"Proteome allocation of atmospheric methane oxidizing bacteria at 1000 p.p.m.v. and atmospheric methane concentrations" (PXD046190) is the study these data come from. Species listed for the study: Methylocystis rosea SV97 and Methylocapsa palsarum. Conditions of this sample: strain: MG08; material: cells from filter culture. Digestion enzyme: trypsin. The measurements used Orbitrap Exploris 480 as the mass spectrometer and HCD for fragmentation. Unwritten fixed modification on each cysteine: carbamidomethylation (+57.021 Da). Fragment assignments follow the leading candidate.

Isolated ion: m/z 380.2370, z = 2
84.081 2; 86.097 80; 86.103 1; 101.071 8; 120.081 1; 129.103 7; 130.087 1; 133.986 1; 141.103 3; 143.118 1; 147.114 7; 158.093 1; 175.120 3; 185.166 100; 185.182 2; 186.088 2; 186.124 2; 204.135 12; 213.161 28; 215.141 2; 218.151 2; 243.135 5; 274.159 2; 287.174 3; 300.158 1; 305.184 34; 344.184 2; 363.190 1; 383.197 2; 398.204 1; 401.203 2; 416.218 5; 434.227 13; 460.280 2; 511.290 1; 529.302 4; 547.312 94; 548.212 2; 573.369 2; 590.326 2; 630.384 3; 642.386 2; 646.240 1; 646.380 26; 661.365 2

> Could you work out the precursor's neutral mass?
That works out to 758.459 Da: (m/z − 1.00728) × 2.

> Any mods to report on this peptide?
No, there is none to report.

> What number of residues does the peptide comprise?
7 amino acid residues.

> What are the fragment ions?
84.08 immonium K-NH3; 86.10 immonium L/I; 129.10 y_1-H2O; 130.09 y_1-NH3; 147.11 y_1; 185.17 a_2; 186.12 y_2-H2O; 204.14 y_2; 213.16 b_2; 215.14 internal LE-CO; 243.14 internal LE; 274.16 y_5^2; 287.17 y_3-H2O; 305.18 y_3; 344.18 internal LET; 401.20 internal LETG; 416.22 y_4-H2O; 434.23 y_4; 529.30 y_5-H2O; 547.31 y_5; 646.38 y_6

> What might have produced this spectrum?
LVLETGK
Confidence: 99%

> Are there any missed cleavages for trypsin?
None present.